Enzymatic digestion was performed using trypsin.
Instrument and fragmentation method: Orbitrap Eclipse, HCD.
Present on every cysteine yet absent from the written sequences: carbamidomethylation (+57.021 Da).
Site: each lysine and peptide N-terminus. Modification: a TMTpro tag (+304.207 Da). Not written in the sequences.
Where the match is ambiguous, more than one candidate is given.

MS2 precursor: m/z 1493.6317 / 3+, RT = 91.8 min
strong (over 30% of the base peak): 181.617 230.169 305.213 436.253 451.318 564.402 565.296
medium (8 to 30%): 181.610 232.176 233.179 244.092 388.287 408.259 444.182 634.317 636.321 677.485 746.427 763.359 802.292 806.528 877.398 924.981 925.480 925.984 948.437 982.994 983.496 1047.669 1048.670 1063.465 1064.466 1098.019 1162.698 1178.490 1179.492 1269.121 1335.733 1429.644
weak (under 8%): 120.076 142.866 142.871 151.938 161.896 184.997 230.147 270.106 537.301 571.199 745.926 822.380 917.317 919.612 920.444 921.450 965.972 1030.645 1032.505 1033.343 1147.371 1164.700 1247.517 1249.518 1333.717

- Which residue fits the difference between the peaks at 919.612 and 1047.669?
  The match is glutamine (Q): gap 128.057, residue mass 128.059.

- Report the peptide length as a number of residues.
  34 residues long.

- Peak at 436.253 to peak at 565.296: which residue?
  That is a gap of 129.043, so it matches glutamate (E) (residue mass 129.043).

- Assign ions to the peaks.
  451.32 y1 +K; 564.40 y2 +I; 677.49 y3 +L; 806.53 y4 +E; 919.61 y5 +L; 1047.67 y6 +Q; 1162.70 y7 +D; 745.93 y10^2+ +RGD; 924.98 y13^2+ +NED; 436.25 b1 +M; 565.30 b2 +E; 1030.65 y6-NH3; 634.32 b3-H3PO4; 763.36 b4-H3PO4; 877.40 b6-H3PO4; 948.44 b7-H3PO4; 1063.47 b8-H3PO4; 1178.49 b9-H3PO4; 408.26 a1; 537.30 a2; 244.09 NE internal; 444.18 DRGD internal; 305.21 cleaved tag; 746.43 y10^2+ M+1; 925.48 y13^2+ M+1; 925.98 y13^2+ M+2; 1048.67 y6 M+1; 1064.47 b8-H3PO4 M+1; 1179.49 b9-H3PO4 M+1

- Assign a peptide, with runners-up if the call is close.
  MES(ph)EGGADDS(ph)AEEGDLLDDDDNEDRGDDQLELIK
Confidence: high, 99%

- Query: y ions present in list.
  y1, y2, y3, y4, y5, y6, y7, y10 and y13.